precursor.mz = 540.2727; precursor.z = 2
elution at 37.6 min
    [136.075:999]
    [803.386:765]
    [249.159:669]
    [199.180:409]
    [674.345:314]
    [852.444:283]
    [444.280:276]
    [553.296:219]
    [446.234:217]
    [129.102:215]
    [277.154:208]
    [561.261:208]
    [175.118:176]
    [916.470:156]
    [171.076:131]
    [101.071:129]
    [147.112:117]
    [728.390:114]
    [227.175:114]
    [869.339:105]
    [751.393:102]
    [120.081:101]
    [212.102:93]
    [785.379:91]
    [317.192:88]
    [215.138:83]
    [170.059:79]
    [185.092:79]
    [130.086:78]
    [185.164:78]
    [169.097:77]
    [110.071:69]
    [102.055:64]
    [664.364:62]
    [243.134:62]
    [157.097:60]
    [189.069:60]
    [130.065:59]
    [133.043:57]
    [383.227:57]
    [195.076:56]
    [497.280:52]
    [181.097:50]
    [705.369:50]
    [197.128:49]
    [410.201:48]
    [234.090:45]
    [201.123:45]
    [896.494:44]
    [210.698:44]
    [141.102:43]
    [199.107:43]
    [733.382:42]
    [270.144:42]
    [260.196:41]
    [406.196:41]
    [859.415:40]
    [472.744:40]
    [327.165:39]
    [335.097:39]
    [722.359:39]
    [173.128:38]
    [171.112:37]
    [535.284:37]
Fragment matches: Y immonium 136.08 | y7 803.39 | a2 249.16 | y6 674.35 | y4 446.23 | b2 277.15 | y5 561.26 | y1 175.12 | y8 916.47 | y7-H2O 785.38 | y3 317.19 | int(LE-CO) 215.14 | E immonium 102.06 | int(LE) 243.13 | b3 406.20
Putative peptide: YLELDEAAR
Est. probability: 99%
Modifications: none; Theoretical neutral mass: 1078.5295 Da; Cleavages seen: 7 of 8; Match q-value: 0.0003; Protein match: Eukaryotic translation initiation factor 3 subunit A (LOC116287107, A0A6P8H2E0); Residues: 343-351; Neutral mass: 1078.531 Da

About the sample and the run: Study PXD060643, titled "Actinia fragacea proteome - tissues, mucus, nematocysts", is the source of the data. Species sampled: Actinia fragacea. Recorded for this sample: material: nematocysts; extract: SDT buffer protein extract, trypsin digest. The proteins had been digested by trypsin. MS/MS acquired on Q Exactive HF.